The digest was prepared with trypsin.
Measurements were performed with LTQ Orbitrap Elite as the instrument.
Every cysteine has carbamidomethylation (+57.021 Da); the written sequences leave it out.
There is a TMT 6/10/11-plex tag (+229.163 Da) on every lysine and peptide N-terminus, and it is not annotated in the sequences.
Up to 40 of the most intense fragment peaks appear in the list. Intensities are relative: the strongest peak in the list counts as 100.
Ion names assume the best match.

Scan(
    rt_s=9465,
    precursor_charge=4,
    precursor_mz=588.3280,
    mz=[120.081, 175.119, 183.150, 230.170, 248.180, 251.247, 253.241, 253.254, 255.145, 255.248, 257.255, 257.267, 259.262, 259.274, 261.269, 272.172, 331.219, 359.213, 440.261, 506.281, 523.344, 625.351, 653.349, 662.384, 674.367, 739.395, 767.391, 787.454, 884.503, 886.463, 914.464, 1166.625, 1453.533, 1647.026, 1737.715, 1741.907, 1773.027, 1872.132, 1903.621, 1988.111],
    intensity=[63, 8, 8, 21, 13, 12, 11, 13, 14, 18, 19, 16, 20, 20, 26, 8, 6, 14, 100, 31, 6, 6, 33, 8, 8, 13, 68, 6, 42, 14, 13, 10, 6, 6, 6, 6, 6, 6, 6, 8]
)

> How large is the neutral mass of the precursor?
M = (m/z − 1.00728) × 4 = 2349.283 Da.

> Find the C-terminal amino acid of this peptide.
Arginine (R).

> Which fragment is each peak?
m/z 175.119: y1 +R
m/z 272.172: y2 +P
m/z 440.261: y4 +PA
m/z 662.384: y10^2
m/z 359.213: b1 +E
m/z 506.281: b2 +F
m/z 653.349: b3 +F
m/z 767.391: b4 +N
m/z 914.464: b5 +F
m/z 255.145: y2-NH3
m/z 331.219: a1
m/z 625.351: a3
m/z 739.395: a4
m/z 886.463: a5
m/z 674.367: int SNKD
m/z 884.503: int PLSNKD
m/z 120.081: Imm-F
m/z 230.170: intact tag

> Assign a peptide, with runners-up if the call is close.
EFFNFLPLSNKDPAPR, 0.99

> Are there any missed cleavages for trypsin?
It contains 1, located after K11.